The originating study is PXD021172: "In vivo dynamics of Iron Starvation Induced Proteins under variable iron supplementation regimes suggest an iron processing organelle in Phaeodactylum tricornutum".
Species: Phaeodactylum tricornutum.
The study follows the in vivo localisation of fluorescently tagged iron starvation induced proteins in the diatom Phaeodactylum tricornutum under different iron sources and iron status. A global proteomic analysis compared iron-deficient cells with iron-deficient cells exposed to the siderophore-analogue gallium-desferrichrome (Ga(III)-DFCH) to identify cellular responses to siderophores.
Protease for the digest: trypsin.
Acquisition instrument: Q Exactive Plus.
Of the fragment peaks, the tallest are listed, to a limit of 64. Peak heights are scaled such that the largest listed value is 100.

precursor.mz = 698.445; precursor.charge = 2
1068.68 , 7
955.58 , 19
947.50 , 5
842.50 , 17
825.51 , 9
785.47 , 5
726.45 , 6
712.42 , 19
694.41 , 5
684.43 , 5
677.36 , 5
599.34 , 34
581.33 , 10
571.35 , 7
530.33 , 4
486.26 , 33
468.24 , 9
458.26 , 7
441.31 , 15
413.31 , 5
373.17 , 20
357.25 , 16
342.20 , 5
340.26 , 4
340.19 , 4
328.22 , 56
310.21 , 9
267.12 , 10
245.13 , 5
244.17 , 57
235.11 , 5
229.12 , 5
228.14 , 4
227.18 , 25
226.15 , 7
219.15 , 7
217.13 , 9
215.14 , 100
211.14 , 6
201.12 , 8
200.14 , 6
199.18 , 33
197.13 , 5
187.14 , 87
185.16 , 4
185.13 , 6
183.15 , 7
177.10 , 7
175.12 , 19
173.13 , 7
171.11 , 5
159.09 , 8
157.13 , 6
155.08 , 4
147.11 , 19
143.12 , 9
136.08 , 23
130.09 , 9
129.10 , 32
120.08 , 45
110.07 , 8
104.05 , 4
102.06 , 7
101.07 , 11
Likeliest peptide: TIIIIGSDLIIPK (confidence 99%)
Modified residues: none | Elemental formula: C66H118N14O18 | Monoisotopic mass: 1394.8749 Da | Backbone bonds with an ion: 8 of 12 | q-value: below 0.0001 | Species: Phaeodactylum tricornutum | Precursor neutral mass: 1394.875 Da | Residues whose order the peaks leave open: T1-I2, S7-I10
Marked peaks: {"y1": 147.11, "y2": 244.17, "y3": 357.25, "y7": 785.47, "y8": 842.50, "y9": 955.58, "b2": 215.14, "b3": 328.22, "b4": 441.31, "y1-H2O": 129.10, "y1-NH3": 130.09, "y2-H2O": 226.15, "b2-H2O": 197.13, "b3-H2O": 310.21, "a2": 187.14, "a4": 413.31, "IG-CO internal": 143.12, "IG internal": 171.11, "IP-CO internal": 183.15, "II-CO internal": 199.18, "DL-CO internal": 201.12, "IP internal": 211.14, "II internal": 227.18, "DL internal": 229.12, "III internal": 340.26, "DLI internal": 342.20, "IGSD internal": 373.17}